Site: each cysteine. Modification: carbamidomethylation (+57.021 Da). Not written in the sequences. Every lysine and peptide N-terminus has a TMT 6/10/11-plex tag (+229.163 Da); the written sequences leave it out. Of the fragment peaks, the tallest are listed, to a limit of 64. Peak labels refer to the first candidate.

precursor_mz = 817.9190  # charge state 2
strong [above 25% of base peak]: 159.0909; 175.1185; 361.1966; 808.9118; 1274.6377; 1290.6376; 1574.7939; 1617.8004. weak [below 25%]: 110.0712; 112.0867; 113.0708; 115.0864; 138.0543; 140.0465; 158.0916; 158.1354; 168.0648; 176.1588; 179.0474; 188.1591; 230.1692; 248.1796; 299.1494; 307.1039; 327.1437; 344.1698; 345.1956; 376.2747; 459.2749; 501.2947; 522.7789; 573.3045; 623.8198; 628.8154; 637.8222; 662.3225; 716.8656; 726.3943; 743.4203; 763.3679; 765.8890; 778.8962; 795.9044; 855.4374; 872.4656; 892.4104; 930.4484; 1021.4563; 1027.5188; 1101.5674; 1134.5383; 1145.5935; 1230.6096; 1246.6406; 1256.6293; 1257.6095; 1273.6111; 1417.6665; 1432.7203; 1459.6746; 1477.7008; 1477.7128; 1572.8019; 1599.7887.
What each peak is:
ion	m/z
y1 +R	175.12
y2 +W	361.20
y5 +ATE	662.32
y6 +T	763.37
y7 +E	892.41
y8 +E	1021.46
y9 +L	1134.54
y10 +R	1290.64
b1 +D	345.20
b2 +R	501.29
b4 +LE	743.42
b5 +E	872.47
b7++ +TA	522.78
b8 +T	1145.59
b8++	573.30
b9 +E	1274.64
b9++	637.82
y1-NH3	158.09
y2-NH3	344.17
y10-NH3	1273.61
b4-NH3	726.39
b5-NH3	855.44
b7-NH3	1027.52
b9-H2O	1256.63
b9-NH3	1257.61
b9-H2O++	628.82
a9	1246.64
precursor-H2O++	808.91
immonium R-NH3	112.09
immonium W	159.09
intact tag	230.17
ID: DRLEETATEWR
Certainty: 99%
Could also be: none
PTMs: only the fixed ones; Monoisotopic mass: 1633.8263 Da; Precursor error: -1.7 ppm; Matched intensity: 60%; Bonds covered: 10 of 10; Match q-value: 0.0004; Protein match: Dystrophin (NEMVEDRAFT_v1g105253, A7S5C8); Organism: Nematostella vectensis; Residues whose order the peaks leave open: none

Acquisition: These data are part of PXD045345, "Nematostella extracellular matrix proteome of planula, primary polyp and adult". The sample derives from Nematostella vectensis. The protease used was trypsin. MS used: Q Exactive.